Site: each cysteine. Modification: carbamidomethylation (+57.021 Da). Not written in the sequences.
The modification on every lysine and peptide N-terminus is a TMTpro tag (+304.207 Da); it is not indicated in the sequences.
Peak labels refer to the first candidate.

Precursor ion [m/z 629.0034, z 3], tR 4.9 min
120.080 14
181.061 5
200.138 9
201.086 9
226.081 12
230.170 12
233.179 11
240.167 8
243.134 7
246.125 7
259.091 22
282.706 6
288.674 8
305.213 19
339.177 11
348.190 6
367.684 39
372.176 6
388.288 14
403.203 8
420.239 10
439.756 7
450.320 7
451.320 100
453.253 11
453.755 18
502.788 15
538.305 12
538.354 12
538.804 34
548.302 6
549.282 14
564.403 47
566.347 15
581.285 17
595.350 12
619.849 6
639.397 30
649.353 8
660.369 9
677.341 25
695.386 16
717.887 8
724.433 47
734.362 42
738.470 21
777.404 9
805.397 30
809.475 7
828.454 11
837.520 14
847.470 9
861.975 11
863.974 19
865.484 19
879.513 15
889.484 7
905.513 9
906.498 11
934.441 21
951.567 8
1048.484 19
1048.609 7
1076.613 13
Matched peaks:
y1 +K 451.320
y2 +I 564.403
y2^2 282.706
y3 +C 724.433
y4 +L 837.520
y5 +N 951.567
b1 +D 420.239
b2 +E 549.282
b3 +Q 677.341
b4 +G 734.362
b5 +A 805.397
b6 +E 934.441
b7 +N 1048.484
a5 777.404
intact tag 305.213
Call: DEQGAENLCIK
Confidence in the match: 0.99
Modifications: only the fixed ones
Molecular formula: C67[13C]14H135N17[15N]4O27S
Monoisotopic mass: 1883.9908 Da
Backbone bonds with an ion: 10 of 10
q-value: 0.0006
Source protein: Phosphatidylinositol 4-kinase alpha (PI4KA, P42356)
Protein positions: 451-461
Species: Homo sapiens
Order not shown by the fragments: none

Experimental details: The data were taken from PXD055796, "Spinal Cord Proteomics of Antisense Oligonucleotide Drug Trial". In terms of species, the sample is from Homo sapiens. Sample conditions: run type: fraction series; material: spinal cord tissue; extract: high-pH reversed-phase peptide fraction; fraction: 55. For digestion, trypsin was used. The measurements used Orbitrap Astral as the mass spectrometer and HCD for fragmentation.